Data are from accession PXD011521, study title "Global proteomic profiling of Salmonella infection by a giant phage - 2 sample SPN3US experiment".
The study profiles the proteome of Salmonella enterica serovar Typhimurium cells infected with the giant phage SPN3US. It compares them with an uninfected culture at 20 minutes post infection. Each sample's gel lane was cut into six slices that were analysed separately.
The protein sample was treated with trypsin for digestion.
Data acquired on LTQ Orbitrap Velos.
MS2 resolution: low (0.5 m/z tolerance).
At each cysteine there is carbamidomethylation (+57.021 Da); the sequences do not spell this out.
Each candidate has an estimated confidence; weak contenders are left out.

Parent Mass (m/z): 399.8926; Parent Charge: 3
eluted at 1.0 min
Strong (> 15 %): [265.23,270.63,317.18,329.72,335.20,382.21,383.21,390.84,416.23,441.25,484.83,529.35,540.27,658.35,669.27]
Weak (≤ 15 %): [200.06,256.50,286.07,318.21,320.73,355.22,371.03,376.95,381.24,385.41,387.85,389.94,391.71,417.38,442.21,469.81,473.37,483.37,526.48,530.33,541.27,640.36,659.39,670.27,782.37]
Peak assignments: y3 +GIK at 317.18 | y4 +V at 416.23 | y5 +I at 529.35 | y5(2+) at 265.23 | y6 +E at 658.35 | y6(2+) at 329.72 | b5 at 540.27 | b5(2+) at 270.63 | b6 +E at 669.27 | b6(2+) at 335.20 | b7 +I at 782.37 | b9(2+) +VG at 469.81 | b10(2+) +I at 526.48 | y6-H2O at 640.36 | y6-H2O(2+) at 320.73 | b8(2+) or b4 at 441.25 | y4 isotope at 417.38 | y5 isotope at 530.33 | b5 isotope at 541.27 | y6 isotope at 659.39 | b6 isotope at 670.27
Candidate peptides:
1. (+26)-VGEEVEIVGIK [more likely than not, 70%]
Precursor neutral mass: 1196.656 Da